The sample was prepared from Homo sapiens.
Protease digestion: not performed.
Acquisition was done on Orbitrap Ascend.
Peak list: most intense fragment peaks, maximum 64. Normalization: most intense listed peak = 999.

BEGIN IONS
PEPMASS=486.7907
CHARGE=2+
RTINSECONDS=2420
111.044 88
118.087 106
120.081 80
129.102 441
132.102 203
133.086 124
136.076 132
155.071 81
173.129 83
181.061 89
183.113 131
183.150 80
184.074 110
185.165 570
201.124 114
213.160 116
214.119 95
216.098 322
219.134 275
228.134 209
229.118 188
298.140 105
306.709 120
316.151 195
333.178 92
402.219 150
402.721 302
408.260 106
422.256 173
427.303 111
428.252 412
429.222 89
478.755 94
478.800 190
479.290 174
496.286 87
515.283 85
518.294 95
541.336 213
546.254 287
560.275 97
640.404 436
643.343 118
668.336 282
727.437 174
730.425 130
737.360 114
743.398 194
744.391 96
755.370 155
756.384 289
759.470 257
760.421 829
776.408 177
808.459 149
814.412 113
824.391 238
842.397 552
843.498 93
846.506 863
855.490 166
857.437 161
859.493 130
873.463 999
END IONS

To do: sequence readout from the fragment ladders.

The 2+ precursor at m/z 486.7907 corresponds to a neutral mass of 971.567 Da.

From a start of water plus a proton (19.018), the y ions read from the C-terminal end:
y1 118.087: +99.069 = V
y3 333.178: +215.091 = a mass that would fit N + T, or Q + S
y(n) 760.421: +427.243 = a stretch that the mass alone does not identify
y(n) 859.493: +99.072 = V
Subtracting the last y ion from MH+: 113.08 = L/I

The b series is read from the N-terminus and starts from a proton (1.007):
b2 213.160: +212.153 = a mass that would fit L/I + V
b(n) 541.336: +328.176 = a stretch that the mass alone does not identify
b(n) 640.404: +99.068 = V
b(n) 727.437: +87.033 = S
b(n) 855.490: +128.053 = Q
How far from the last b ion to MH+ minus water? 99.07 = V

Reading, N- to C-terminus: LV<gap 328.176>VSQV (unresolved stretches are given as masses). L = Leu or Ile.

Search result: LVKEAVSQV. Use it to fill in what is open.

The gap of 328.176 is KEA, calculated 328.175.
Total: 971.565 Da calculated, 971.567 Da from the precursor.

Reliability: very high, 99%
Explained peaks:
* 760.421 = y7
* 185.165 = a2
* 640.404 = b6
* 428.252 = b8²⁺
* 541.336 = b5
* 228.134 = y2-H2O
* 316.151 = y3-NH3
* 743.398 = y7-NH3
* 229.118 = y2-NH3
* 727.437 = b7
* 855.490 = b8
* 859.493 = y8
* 213.160 = b2
* 118.087 = y1
* 333.178 = y3